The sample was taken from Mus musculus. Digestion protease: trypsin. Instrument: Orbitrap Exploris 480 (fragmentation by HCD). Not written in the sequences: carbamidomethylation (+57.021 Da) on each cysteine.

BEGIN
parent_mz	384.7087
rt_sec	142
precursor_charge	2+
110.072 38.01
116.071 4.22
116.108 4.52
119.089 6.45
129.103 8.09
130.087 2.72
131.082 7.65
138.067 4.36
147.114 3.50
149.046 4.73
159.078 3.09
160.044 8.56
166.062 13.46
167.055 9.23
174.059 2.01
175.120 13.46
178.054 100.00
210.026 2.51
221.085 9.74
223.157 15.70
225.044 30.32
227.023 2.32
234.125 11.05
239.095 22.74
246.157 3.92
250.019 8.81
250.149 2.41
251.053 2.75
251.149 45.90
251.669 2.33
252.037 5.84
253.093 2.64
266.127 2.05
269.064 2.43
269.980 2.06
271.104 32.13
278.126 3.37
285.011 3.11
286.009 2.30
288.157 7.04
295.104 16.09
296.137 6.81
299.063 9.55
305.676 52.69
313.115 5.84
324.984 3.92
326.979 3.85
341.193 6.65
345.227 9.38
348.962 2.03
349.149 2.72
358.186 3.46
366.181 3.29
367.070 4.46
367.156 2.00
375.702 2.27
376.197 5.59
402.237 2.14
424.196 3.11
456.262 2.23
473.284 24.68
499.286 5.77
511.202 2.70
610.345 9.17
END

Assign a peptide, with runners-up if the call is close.
SAHQVAR, confident

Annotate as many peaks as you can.
y5(2+) at 305.676; immonium H at 110.072; y4 at 473.284; y1 at 175.120; y3 at 345.227; y5 at 610.345; a2 at 131.082; b3 at 296.137; y6(2+) at 341.193; precursor-17(2+) at 376.197; y2 at 246.157; b3-18 at 278.126; b4 at 424.196; b2 at 159.078; precursor-18(2+) at 375.702; y4-17 at 456.262

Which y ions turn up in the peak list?
y1, y2, y3, y4, y5 and y6.

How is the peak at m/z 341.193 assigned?
For m/z 341.193, the assignment is y6(2+): the last 6 residues (AHQVAR), charge 2+.

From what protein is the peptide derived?
Pyruvate kinase PKM (Pkm, P52480), residues 437 to 443.